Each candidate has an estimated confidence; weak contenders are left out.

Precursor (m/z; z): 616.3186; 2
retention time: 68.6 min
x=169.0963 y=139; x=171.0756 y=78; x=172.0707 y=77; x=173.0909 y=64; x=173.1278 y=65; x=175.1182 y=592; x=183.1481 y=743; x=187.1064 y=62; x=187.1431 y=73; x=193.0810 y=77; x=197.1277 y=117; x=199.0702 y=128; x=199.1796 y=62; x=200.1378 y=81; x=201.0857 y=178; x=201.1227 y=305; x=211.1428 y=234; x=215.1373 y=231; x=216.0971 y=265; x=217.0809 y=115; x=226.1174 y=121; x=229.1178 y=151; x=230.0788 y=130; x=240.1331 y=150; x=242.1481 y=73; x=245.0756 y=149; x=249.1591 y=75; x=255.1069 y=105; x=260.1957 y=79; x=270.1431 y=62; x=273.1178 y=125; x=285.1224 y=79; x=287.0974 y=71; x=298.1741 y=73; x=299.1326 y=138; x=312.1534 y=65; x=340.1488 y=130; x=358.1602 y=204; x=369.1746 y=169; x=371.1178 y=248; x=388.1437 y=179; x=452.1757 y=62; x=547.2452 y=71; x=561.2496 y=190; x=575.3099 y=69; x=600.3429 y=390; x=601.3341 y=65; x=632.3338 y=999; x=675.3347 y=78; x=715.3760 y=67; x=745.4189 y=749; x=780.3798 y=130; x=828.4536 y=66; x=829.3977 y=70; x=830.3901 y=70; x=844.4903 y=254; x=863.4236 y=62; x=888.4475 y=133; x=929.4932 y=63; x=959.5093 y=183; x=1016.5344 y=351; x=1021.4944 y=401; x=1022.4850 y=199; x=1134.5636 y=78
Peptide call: TNGDVIGATLDR
Estimated confidence: secure
Next best: none
Mods: none
Molecular formula: C50H86N16O20
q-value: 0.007
Peptide ends: one end was not made by the enzyme
Residues whose order the peaks leave open: T1-N2, A8-T9, L10-D11
Matched peaks:
x=169.0963 y=139 (?); x=171.0756 y=78 (?); x=172.0707 y=77 (?); x=173.0909 y=64 (?); x=173.1278 y=65 (?); x=175.1182 y=592 (y1); x=183.1481 y=743 (?); x=187.1064 y=62 (?); x=187.1431 y=73 (?); x=193.0810 y=77 (?); x=197.1277 y=117 (?); x=199.0702 y=128 (b2-NH3); x=199.1796 y=62 (?); x=200.1378 y=81 (?); x=201.0857 y=178 (?); x=201.1227 y=305 (?); x=211.1428 y=234 (?); x=215.1373 y=231 (?); x=216.0971 y=265 (b2); x=217.0809 y=115 (?); x=226.1174 y=121 (?); x=229.1178 y=151 (?); x=230.0788 y=130 (?); x=240.1331 y=150 (?); x=242.1481 y=73 (internal-IGA); x=245.0756 y=149 (?); x=249.1591 y=75 (?); x=255.1069 y=105 (b3-H2O); x=260.1957 y=79 (?); x=270.1431 y=62 (?); x=273.1178 y=125 (b3); x=285.1224 y=79 (?); x=287.0974 y=71 (internal-NGD); x=298.1741 y=73 (?); x=299.1326 y=138 (?); x=312.1534 y=65 (?); x=340.1488 y=130 (?); x=358.1602 y=204 (?); x=369.1746 y=169 (?); x=371.1178 y=248 (b4-NH3); x=388.1437 y=179 (b4); x=452.1757 y=62 (?); x=547.2452 y=71 (?); x=561.2496 y=190 (?); x=575.3099 y=69 (y5); x=600.3429 y=390 (?); x=601.3341 y=65 (?); x=632.3338 y=999 (y6); x=675.3347 y=78 (?); x=715.3760 y=67 (?); x=745.4189 y=749 (y7); x=780.3798 y=130 (?); x=828.4536 y=66 (?); x=829.3977 y=70 (b9); x=830.3901 y=70 (?); x=844.4903 y=254 (y8); x=863.4236 y=62 (?); x=888.4475 y=133 (?); x=929.4932 y=63 (?); x=959.5093 y=183 (y9); x=1016.5344 y=351 (y10); x=1021.4944 y=401 (?); x=1022.4850 y=199 (?); x=1134.5636 y=78 (?)

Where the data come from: Digestion protease: trypsin. Fragment spectra were generated by HCD and measured on Q Exactive.